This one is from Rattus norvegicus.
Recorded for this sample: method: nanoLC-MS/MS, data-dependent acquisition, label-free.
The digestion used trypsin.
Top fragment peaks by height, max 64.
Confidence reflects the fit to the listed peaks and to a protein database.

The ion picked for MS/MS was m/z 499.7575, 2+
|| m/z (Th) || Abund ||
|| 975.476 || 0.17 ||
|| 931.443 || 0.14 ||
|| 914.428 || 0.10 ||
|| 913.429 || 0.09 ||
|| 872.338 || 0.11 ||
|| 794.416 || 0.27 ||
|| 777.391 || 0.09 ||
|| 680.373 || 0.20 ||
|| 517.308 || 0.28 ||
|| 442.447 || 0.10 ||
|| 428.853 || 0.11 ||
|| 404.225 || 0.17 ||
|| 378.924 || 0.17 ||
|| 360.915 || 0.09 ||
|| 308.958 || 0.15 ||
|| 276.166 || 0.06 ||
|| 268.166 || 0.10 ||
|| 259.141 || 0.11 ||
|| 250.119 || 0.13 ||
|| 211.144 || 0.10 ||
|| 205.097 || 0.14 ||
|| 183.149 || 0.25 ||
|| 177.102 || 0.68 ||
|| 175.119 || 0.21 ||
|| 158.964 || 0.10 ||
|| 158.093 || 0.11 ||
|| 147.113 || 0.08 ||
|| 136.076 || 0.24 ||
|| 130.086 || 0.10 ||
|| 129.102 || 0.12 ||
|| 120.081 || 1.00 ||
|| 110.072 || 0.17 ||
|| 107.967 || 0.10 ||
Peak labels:
mz,ion
175.119,y1 +R
276.166,y2 +T
404.225,y3 +Q
517.308,y4 +I
680.373,y5 +Y
794.416,y6 +N
205.097,b2 +GF
158.093,y1-NH3
259.141,y2-NH3
777.391,y6-NH3
177.102,a2
120.081,immonium F
136.076,immonium Y
Rank 1: GFNYIQTR
ID confidence: 0.99
Chemical formula: C45H67N13O13
Error: +2.3 ppm
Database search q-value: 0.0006
Protein match: Prolactin-inducible protein homolog (Pip, O70417)
Organism: Rattus norvegicus
Precursor neutral mass: 997.500 Da